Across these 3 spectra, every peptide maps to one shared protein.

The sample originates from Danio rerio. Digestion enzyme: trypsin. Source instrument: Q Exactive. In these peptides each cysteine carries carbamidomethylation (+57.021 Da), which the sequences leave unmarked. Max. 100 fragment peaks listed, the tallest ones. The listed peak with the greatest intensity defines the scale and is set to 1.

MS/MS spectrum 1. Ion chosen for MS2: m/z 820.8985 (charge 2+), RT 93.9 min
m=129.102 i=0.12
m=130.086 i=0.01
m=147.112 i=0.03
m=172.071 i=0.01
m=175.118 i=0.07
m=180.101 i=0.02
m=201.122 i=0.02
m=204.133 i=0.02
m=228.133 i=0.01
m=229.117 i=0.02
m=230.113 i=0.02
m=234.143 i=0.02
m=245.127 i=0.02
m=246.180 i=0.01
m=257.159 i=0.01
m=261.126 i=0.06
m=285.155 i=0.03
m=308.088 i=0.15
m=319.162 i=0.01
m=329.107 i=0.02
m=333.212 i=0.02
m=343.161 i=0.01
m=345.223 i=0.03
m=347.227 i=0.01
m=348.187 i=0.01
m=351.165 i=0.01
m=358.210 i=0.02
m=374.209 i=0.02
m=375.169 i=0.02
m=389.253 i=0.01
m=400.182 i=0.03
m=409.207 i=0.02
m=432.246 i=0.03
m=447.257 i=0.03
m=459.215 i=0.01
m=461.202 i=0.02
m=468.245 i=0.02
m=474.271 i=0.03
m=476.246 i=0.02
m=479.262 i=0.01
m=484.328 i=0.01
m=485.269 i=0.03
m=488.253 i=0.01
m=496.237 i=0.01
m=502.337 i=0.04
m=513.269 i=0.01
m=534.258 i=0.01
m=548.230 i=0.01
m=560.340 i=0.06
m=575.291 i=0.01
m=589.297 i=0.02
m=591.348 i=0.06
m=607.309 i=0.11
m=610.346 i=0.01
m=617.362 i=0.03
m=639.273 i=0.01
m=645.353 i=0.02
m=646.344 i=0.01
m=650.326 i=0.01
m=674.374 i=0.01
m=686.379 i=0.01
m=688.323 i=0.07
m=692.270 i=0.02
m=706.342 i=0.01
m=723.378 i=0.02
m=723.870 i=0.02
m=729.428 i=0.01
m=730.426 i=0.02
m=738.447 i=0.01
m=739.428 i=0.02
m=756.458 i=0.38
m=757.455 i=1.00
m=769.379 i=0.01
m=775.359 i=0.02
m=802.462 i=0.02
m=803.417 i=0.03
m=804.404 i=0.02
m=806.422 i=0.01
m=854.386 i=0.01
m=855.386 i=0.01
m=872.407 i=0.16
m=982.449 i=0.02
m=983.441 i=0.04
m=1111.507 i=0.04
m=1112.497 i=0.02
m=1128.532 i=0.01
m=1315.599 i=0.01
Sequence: VENGIQQPSPDQNSK 99%
Annotated peaks: 129.102 y1-H2O, 130.086 y1-NH3, 147.112 y1, 201.122 a2, 229.117 b2, 234.143 y2, 343.161 b3, 348.187 y3, 400.182 b4, 459.215 y4-NH3, 476.246 y4, 485.269 a5, 496.237 b5-NH3, 513.269 b5, 688.323 y6, 769.379 b7, 775.359 y7, 855.386 y8-NH3, 872.407 y8, 982.449 y9-H2O, 983.441 y9-NH3, 1111.507 y10-NH3, 1128.532 y10

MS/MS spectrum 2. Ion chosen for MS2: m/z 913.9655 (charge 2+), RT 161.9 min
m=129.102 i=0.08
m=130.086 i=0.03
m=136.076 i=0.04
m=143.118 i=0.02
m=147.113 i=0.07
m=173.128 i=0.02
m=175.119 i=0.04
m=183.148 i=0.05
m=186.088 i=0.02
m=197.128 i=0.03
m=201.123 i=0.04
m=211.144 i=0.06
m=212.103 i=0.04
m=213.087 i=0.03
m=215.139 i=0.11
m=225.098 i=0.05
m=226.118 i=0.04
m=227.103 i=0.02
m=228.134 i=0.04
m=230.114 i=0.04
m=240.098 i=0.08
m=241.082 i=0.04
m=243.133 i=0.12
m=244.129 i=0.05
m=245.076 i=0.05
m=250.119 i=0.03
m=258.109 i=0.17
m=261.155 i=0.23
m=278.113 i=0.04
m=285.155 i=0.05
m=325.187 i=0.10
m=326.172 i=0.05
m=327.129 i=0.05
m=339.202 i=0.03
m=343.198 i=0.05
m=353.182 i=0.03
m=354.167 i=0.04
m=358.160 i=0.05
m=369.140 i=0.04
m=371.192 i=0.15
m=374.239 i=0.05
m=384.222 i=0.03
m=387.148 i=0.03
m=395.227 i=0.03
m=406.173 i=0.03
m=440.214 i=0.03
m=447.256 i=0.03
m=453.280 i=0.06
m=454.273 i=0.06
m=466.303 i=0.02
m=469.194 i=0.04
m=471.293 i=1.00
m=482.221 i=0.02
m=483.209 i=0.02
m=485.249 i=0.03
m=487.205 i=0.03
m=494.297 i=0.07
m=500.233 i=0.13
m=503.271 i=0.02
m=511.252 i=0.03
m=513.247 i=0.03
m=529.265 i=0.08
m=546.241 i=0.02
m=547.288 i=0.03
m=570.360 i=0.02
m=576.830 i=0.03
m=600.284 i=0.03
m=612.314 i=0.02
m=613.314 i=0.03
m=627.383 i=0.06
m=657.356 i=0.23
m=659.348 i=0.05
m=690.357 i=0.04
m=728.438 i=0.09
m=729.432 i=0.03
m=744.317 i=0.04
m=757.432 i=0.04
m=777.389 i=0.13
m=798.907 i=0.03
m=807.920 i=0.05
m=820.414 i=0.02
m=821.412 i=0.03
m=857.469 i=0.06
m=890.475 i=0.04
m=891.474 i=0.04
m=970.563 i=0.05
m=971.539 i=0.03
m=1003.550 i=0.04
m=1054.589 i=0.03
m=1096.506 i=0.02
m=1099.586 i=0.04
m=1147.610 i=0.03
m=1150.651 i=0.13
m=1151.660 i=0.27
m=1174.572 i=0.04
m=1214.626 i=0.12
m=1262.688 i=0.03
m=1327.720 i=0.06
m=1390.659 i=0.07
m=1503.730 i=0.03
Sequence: LEQEIDELETGVPLNK 90%
Annotated peaks: 129.102 y1-H2O, 130.086 y1-NH3, 147.113 y1, 183.148 internal PL-CO, 197.128 internal VP, 211.144 internal PL, 215.139 a2, 228.134 internal LN, 230.114 internal EQ-CO, 240.098 internal EQ-H2O, 243.133 b2, 244.129 y2-NH3, 245.076 internal DE, 258.109 internal EQ, 261.155 y2, 325.187 internal PLN, 343.198 a3, 353.182 b3-H2O, 354.167 b3-NH3, 358.160 internal EID, 369.140 internal EQE-H2O, 371.192 b3, 374.239 y3, 387.148 internal EQE, 453.280 y4-H2O, 454.273 y4-NH3, 471.293 y4, 482.221 b4-H2O, 483.209 b4-NH3, 487.205 internal EIDE, 500.233 b4, 570.360 y5, 613.314 b5, 627.383 y6, 728.438 y7, 857.469 y8, 970.563 y9, 1099.586 y10, 1214.626 y11, 1327.720 y12

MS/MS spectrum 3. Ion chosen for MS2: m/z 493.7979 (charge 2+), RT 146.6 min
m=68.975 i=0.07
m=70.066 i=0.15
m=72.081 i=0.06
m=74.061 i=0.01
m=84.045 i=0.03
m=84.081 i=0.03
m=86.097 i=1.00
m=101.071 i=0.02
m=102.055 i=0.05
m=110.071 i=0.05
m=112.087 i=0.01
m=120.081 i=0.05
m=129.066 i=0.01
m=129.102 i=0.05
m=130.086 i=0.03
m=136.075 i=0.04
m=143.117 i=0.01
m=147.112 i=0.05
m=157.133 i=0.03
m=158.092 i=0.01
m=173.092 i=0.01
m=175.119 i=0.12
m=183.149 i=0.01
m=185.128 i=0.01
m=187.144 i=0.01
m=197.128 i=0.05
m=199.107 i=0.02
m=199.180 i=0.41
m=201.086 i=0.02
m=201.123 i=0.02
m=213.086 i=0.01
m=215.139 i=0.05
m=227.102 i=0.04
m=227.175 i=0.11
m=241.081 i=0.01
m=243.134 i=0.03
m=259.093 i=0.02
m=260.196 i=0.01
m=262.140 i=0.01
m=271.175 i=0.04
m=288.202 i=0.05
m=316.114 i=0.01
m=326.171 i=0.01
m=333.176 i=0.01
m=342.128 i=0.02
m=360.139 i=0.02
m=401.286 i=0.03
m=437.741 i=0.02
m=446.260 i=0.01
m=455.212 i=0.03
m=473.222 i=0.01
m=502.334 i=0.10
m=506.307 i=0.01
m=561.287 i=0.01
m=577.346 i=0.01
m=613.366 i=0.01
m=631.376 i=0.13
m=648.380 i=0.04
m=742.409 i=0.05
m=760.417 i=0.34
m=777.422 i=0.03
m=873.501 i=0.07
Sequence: LLEETILR 99%
Annotated peaks: 74.061 imm. T, 84.045 imm. E-H2O, 86.097 imm. L/I, 102.055 imm. E, 112.087 imm. R-NH3, 158.092 y1-NH3, 175.119 y1, 187.144 internal TI-CO, 197.128 internal TI-H2O, 199.180 a2, 215.139 internal TI, 227.175 b2, 241.081 internal EE-H2O, 243.134 internal LE, 259.093 internal EE, 271.175 y2-NH3, 288.202 y2, 342.128 internal EET-H2O, 360.139 internal EET, 401.286 y3, 473.222 internal LEET, 502.334 y4, 613.366 y5-H2O, 631.376 y5, 742.409 y6-H2O, 760.417 y6, 873.501 y7

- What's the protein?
  Paralemmin 1b isoform X1 (palm1b, A0AC58GIN9).

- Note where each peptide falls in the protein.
  LLEETILR (76-83), LEQEIDELETGVPLNK (84-99), VENGIQQPSPDQNSK (116-130).

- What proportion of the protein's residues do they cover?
  Coverage = 39/245 residues = 16%.